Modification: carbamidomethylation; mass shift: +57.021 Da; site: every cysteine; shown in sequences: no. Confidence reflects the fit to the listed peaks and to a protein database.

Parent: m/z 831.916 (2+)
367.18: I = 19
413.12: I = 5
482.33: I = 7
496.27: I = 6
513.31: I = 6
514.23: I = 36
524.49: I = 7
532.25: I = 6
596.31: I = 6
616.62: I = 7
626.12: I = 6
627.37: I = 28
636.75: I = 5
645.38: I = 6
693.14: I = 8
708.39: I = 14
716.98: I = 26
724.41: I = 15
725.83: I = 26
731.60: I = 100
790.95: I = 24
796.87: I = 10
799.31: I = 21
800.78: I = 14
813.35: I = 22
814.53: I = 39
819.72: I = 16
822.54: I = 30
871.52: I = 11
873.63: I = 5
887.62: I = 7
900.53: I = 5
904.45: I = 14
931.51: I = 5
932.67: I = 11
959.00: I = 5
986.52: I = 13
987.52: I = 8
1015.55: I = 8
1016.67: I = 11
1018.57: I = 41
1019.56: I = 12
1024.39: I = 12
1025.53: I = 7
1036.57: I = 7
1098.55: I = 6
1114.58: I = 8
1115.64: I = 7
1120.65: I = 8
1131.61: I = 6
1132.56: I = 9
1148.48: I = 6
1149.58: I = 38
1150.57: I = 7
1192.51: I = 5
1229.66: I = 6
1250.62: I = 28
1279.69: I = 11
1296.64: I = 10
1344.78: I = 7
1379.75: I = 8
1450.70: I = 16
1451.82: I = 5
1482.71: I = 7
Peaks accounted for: 367.18 [y3 +GER[+6.0201]], 904.45 [y7], 1018.57 [y8 +N], 1149.58 [y9 +M], 1250.62 [y10 +T], 1379.75 [y11 +E], 1450.70 [y12 +A], 725.83 [y12(2+)], 413.12 [b4], 645.38 [b6 +TM], 1036.57 [b9 +NNY], 1296.64 [b11 +LF], 1482.71 [b13 +GE], 716.98 [y12-18(2+)], 1279.69 [b11-17], 514.23 [y4 or b5], 627.37 [y5 or b6-18], 1132.56 [b10-17 or y9-17], 822.54 [precursor-18(2+)], 1019.56 [y8 13C], 1150.57 [y9 13C], 1451.82 [y12 13C]
Ranking: {"IVAETMNNYLFGER[+6.0201]": "99%"}
Modified residues: a heavy SILAC label on R14 | Formula: C67[13C]6H113N19O23S | Matched intensity: 44% | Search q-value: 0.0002 | Protein's organism: Homo sapiens | Measured neutral mass: 1661.817 Da | Stretches of unproven order: I1-V2, N8-Y9, L10-F11, G12-E13

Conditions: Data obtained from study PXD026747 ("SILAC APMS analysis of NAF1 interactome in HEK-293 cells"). The biological source of the sample is Homo sapiens. SILAC (light/medium/heavy) GFP-Trap IP, SDS-PAGE, ten gel slices, in-gel trypsin digestion, nanoLC on LTQ Orbitrap Elite, CID in ion trap. Sample details: strain: Flp-In T-REx 293; material: cells; time: 3 h induction. The digestion used trypsin. The spectra were recorded on LTQ Orbitrap Elite. Fragment masses are of low resolution, good to about 0.5 m/z.